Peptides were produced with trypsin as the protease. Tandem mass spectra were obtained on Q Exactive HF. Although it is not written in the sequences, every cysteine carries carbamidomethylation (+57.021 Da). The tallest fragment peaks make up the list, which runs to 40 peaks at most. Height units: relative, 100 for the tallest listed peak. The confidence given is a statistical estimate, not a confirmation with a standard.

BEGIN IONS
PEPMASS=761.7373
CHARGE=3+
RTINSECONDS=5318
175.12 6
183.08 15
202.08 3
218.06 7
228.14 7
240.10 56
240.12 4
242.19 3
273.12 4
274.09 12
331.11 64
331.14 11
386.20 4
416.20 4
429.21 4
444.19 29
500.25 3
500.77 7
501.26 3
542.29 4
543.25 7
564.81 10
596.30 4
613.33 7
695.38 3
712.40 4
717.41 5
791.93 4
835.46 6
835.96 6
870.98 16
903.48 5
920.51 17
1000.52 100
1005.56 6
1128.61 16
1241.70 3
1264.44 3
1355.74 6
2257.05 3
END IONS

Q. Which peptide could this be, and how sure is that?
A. [Acetyl]-ACGLVASNLNLKPGECLK[Acetyl]VR, 0.99

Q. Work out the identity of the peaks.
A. 175.12 y1, 202.08 int(SN), 218.06 int(CG), 228.14 int(NL), 242.19 int(LK), 273.12 int(ASN), 274.09 b2, 331.11 b3, 331.14 int(CGL), 386.20 int(ASNL), 416.20 a4, 429.21 int(SNLN), 444.19 b4, 500.77 y8(2+), 543.25 b5, 564.81 y9(2+), 717.41 y5, 791.93 y13(2+), 835.46 y14(2+), 835.96 y14(2+) 13C, 870.98 y15(2+), 903.48 y7, 920.51 y16(2+), 1000.52 y8, 1005.56 y18(2+), 1128.61 y9, 1241.70 y10, 1355.74 y11

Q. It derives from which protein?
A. Galectin-1 (Lgals1, P16045), residues 2 to 21.

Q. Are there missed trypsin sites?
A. No missed sites.